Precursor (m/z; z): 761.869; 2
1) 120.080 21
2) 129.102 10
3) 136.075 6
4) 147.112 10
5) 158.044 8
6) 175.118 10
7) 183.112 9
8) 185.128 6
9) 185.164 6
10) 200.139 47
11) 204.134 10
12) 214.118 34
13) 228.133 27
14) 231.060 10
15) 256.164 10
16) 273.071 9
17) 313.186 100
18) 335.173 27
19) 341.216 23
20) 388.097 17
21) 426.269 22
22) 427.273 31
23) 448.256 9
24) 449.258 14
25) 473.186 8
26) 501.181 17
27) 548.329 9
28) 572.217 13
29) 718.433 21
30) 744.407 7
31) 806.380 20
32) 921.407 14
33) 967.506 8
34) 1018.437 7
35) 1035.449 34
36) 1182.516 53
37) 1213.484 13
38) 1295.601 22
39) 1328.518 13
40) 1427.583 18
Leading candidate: NLLFNDNTECLAR, probability 0.99
PTMs: none; Formula: C64H103N19O22S; Calculated monoisotopic mass: 1521.7246 Da; From protein: Lactotransferrin (LTF, P02788); Protein positions: 659-671; Organism: Homo sapiens; Observed mass: 1521.723 Da; Order not shown by the fragments: N1-L2, N7-A12
Matched peaks:
1) 120.080 21 (imm. F)
2) 129.102 10 (unknown)
3) 136.075 6 (unknown)
4) 147.112 10 (unknown)
5) 158.044 8 (unknown)
6) 175.118 10 (y1)
7) 183.112 9 (unknown)
8) 185.128 6 (unknown)
9) 185.164 6 (unknown)
10) 200.139 47 (a2)
11) 204.134 10 (unknown)
12) 214.118 34 (unknown)
13) 228.133 27 (b2)
14) 231.060 10 (unknown)
15) 256.164 10 (unknown)
16) 273.071 9 (unknown)
17) 313.186 100 (unknown)
18) 335.173 27 (unknown)
19) 341.216 23 (b3)
20) 388.097 17 (unknown)
21) 426.269 22 (unknown)
22) 427.273 31 (unknown)
23) 448.256 9 (unknown)
24) 449.258 14 (unknown)
25) 473.186 8 (unknown)
26) 501.181 17 (unknown)
27) 548.329 9 (unknown)
28) 572.217 13 (unknown)
29) 718.433 21 (unknown)
30) 744.407 7 (unknown)
31) 806.380 20 (y7)
32) 921.407 14 (y8)
33) 967.506 8 (unknown)
34) 1018.437 7 (unknown)
35) 1035.449 34 (y9)
36) 1182.516 53 (y10)
37) 1213.484 13 (unknown)
38) 1295.601 22 (y11)
39) 1328.518 13 (unknown)
40) 1427.583 18 (unknown)

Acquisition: The sample material stems from Homo sapiens. Conditions of this sample: strain: peripheral blood mononuclear cells; material: whole cell lysate; extract: affinity pull-down on immobilised UNC0965 (biotinylated UNC0638). Enzyme used for proteolysis: trypsin. Analysis was carried out on Q Exactive. The software merged each recognised isotope cluster into one peak at charge 1.